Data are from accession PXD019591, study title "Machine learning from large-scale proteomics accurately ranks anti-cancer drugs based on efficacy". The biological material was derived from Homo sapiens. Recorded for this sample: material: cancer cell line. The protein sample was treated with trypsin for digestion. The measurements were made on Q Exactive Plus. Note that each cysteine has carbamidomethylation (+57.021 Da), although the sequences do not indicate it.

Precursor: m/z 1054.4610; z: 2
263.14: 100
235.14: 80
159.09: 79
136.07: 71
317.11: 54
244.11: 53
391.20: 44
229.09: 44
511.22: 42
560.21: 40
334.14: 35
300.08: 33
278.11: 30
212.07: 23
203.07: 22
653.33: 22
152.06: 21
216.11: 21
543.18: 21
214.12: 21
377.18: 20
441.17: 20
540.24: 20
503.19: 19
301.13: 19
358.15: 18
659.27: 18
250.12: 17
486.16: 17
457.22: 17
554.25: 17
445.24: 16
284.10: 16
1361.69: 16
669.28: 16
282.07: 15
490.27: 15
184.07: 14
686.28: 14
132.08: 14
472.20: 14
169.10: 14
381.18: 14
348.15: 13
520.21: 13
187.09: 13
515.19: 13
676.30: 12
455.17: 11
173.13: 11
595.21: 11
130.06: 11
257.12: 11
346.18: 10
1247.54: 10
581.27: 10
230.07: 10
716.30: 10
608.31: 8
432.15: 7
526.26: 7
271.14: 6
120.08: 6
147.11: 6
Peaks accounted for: y3 +NNS = 334.14, y4 +W = 520.21, y6 +VG = 676.30, b2 +VY = 263.14, b4 +IN = 490.27, b5 +Y = 653.33, b10 = 1247.54, y2-NH3 = 203.07, y3-NH3 = 317.11, y4-NH3 = 503.19, y5-NH3 = 560.21, y6-NH3 = 659.27, a2 = 235.14, internal-NV = 214.12, internal-GW-CO = 216.11, internal-NN = 229.09, internal-GW = 244.11, internal-NY-CO = 250.12, internal-NAA = 257.12, internal-NVG = 271.14, internal-NY = 278.11, internal-WN = 301.13, internal-GWN = 358.15, internal-YIN = 391.20, internal-DMNA = 432.15, internal-NYY = 441.17, internal-NVGW = 457.22, internal-GWNN = 472.20, imm. Y = 136.07, imm. W = 159.09
Call: VYINYYDMNAANVGWNNS
Chance of being right: 0.90
Close rivals: none
Formula: C94H130N24O30S; Monoisotopic mass: 2106.9105 Da; Explained intensity: 64%; Organism: Homo sapiens; Observed mass: 2106.907 Da; Termini: one end was not made by the enzyme